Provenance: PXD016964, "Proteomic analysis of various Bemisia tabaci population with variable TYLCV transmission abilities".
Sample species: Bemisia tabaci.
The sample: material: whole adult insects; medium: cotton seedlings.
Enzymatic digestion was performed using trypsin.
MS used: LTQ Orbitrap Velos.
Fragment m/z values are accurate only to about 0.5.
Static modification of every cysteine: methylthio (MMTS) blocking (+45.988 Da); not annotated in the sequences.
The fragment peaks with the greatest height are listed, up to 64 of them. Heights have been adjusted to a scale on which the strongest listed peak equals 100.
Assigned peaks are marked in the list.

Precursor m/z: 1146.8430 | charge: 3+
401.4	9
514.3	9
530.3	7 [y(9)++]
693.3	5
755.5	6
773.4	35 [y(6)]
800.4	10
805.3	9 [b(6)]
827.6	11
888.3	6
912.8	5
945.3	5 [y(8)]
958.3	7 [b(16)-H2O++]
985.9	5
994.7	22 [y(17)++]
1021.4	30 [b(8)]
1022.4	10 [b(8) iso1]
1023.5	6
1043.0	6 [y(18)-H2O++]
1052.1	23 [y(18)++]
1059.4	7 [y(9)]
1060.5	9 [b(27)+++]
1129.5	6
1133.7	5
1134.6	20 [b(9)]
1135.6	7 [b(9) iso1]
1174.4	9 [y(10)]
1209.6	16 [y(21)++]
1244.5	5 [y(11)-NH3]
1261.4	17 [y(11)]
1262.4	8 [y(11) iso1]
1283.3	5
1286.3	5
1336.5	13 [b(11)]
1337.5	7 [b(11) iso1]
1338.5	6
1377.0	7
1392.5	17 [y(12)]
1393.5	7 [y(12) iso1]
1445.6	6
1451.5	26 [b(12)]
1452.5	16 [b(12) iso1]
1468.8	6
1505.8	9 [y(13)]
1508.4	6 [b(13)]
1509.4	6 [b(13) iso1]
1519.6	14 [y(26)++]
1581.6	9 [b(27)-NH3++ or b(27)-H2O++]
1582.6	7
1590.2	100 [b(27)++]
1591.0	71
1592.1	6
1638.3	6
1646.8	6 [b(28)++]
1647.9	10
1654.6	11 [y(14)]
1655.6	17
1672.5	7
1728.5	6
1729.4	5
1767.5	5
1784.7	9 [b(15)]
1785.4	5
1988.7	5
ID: REDYQLTDISDDGYLCLMSDNGDLREDLK
Confidence in the match: firm, 99%
Mods: only the fixed ones
Chemical formula: C142H224N38O55S3
Matched intensity: 65%
Cleavages seen: 17 of 28
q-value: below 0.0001
Organism: Bemisia tabaci
Precursor neutral mass: 3437.507 Da